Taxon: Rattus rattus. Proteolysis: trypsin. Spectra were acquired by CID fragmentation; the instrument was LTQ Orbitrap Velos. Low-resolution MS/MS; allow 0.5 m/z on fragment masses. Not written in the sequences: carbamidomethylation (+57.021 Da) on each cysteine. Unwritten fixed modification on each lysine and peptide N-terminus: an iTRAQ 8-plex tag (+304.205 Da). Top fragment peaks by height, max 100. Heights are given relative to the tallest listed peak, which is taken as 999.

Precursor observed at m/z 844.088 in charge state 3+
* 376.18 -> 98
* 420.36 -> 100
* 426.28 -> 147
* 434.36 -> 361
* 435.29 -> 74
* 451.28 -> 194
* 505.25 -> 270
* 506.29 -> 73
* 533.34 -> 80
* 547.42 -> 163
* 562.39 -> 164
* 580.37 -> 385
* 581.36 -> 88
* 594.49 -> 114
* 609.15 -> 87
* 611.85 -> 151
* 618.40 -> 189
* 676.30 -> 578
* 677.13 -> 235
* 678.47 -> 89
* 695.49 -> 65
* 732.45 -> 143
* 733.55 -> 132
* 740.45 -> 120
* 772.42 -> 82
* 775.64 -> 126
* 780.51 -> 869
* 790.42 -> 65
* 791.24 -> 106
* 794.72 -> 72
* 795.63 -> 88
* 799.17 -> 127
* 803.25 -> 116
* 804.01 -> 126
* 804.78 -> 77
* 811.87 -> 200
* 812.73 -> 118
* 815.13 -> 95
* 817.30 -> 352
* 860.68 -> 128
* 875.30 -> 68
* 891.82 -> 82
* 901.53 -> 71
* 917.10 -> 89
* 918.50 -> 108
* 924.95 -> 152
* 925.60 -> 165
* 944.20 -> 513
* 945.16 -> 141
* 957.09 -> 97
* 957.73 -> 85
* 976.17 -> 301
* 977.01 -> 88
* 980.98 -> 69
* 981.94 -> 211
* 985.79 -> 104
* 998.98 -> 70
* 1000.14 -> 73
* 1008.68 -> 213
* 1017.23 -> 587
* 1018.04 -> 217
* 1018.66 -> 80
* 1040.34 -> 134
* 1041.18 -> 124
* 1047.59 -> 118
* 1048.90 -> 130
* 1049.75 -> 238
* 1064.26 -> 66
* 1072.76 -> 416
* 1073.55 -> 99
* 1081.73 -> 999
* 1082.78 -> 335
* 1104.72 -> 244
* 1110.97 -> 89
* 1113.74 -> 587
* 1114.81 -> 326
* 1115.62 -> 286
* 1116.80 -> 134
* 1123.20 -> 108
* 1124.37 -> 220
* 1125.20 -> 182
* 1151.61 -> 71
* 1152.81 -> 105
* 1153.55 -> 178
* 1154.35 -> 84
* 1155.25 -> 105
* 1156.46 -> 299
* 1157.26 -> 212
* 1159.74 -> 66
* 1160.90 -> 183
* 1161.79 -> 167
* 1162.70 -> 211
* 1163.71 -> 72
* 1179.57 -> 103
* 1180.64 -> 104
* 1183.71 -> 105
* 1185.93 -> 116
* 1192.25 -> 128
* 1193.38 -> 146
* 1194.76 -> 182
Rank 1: EAINQGM(ox)DEELERDEK 0.99
PTMs: oxidation on M7
Chemical formula: C90[13C]14H172N28[15N]2O40S
Calculated monoisotopic mass: 2529.2478 Da
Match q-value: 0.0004
Precursor neutral mass: 2529.242 Da
Peak labels: y8++ or y14+++ (676.30), y2 (580.37), b1 (434.36), b14++ (976.17), b2 (505.25), y1 (451.28), b3 (618.40), y2-H2O (562.39), b4 (732.45), b13++ (918.50), b8 (1179.57), y13++ (957.09), y2 iso1 (581.36), b1 iso1 (435.29), b2 iso1 (506.29), y3 (695.49)